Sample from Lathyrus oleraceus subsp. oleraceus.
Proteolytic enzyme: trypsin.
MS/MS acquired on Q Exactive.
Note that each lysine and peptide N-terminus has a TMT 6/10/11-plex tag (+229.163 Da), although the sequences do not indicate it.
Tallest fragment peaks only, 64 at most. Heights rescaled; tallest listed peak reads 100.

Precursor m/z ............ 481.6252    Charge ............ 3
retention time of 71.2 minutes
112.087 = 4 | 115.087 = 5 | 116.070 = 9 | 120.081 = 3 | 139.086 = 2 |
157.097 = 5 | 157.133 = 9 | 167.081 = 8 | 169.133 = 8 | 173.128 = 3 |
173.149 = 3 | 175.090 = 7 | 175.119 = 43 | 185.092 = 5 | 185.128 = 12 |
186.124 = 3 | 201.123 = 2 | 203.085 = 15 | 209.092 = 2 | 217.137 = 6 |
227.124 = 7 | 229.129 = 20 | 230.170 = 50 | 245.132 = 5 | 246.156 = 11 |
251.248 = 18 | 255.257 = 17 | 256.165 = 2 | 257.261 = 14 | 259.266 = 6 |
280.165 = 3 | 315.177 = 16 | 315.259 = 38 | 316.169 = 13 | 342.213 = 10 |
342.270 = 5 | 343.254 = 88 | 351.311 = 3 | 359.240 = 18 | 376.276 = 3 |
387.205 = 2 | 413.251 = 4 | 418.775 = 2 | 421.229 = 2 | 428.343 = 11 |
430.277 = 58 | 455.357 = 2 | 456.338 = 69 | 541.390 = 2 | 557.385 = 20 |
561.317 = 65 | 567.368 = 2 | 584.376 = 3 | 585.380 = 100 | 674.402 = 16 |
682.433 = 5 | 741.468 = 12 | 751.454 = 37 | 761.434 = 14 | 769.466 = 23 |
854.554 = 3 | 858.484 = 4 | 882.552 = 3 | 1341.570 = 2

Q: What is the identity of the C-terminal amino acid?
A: Arginine (R)

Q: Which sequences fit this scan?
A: IIEPSLMALAR (99%)

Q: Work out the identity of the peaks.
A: 175.119 -> y1, 246.156 -> y2, 359.240 -> y3, 430.277 -> y4, 561.317 -> y5, 674.402 -> y6, 761.434 -> y7, 858.484 -> y8, 343.254 -> b1, 456.338 -> b2, 585.380 -> b3, 682.433 -> b4, 769.466 -> b5, 882.552 -> b6, 229.129 -> y2-NH3, 342.213 -> y3-NH3, 413.251 -> y4-NH3, 421.229 -> y8-NH3(2+), 567.368 -> b3-H2O, 751.454 -> b5-H2O, 315.259 -> a1, 428.343 -> a2, 557.385 -> a3, 741.468 -> a5, 854.554 -> a6, 157.097 -> int(PS-CO), 157.133 -> int(AL-CO), 167.081 -> int(PS-H2O), 173.128 -> int(SL-CO), 175.090 -> int(MA-CO), 185.092 -> int(PS), 185.128 -> int(AL), 201.123 -> int(SL), 203.085 -> int(MA), 217.137 -> int(LM-CO), 245.132 -> int(LM), 256.165 -> int(ALA), 316.169 -> int(LMA), 387.205 -> int(MALA), 112.087 -> imm. R-NH3, 230.170 -> tag ion

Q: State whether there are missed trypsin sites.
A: No missed cleavages.

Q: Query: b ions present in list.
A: b1, b2, b3, b4, b5 and b6.

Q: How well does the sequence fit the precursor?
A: Using the theoretical m/z of 481.6249, one obtains an error of +0.6 ppm.